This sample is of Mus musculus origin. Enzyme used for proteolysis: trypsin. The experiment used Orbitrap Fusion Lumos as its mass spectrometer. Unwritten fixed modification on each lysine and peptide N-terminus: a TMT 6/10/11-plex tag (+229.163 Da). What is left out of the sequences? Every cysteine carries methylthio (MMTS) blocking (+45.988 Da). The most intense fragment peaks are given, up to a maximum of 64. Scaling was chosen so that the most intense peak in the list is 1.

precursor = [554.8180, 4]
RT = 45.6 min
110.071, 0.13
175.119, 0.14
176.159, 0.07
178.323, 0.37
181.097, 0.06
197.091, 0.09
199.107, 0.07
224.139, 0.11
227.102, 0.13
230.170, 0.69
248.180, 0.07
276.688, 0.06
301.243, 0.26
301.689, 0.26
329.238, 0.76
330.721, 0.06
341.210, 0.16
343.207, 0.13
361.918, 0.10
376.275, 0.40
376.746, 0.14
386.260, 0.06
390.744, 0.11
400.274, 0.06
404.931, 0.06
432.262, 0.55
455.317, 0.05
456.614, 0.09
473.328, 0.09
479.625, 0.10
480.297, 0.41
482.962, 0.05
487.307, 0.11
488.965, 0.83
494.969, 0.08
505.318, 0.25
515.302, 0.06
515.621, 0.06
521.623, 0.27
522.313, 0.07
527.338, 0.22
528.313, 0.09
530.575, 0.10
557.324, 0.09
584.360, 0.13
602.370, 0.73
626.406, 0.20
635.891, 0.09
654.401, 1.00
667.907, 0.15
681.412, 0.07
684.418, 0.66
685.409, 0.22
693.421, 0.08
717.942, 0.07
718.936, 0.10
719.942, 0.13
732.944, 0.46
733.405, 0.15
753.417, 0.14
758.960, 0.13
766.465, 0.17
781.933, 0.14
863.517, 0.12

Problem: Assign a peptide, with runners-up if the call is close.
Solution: VPEVPPKEVT[Phospho]PEK
Confidence: firm

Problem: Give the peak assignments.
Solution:
internal-PE-28 199.107
internal-PE 227.102
tag ion 230.170
a1 301.243
y3^2 301.689
b1 329.238
y4-98^2 343.207
y1 376.275
internal-PK 455.317
y2-18 487.307
y2 505.318
y9^3 521.623
a3 527.338
y3-18 584.360
y3 602.370
a4 626.406
y7-98^2 635.891
b4 654.401
b8^2 667.907
internal-PPKE 681.412
y8-98^2 684.418
y4-98 685.409
y9-98^2 732.944
y8^2 733.405
b10-98^2 758.960
y9^2 781.933

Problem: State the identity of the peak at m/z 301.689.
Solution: At m/z 301.689: y3^2, corresponding to the last 3 residues (PEK), charge 2+.

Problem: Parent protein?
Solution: Titin (Ttn, A2ASS6), residues 11871 to 11883.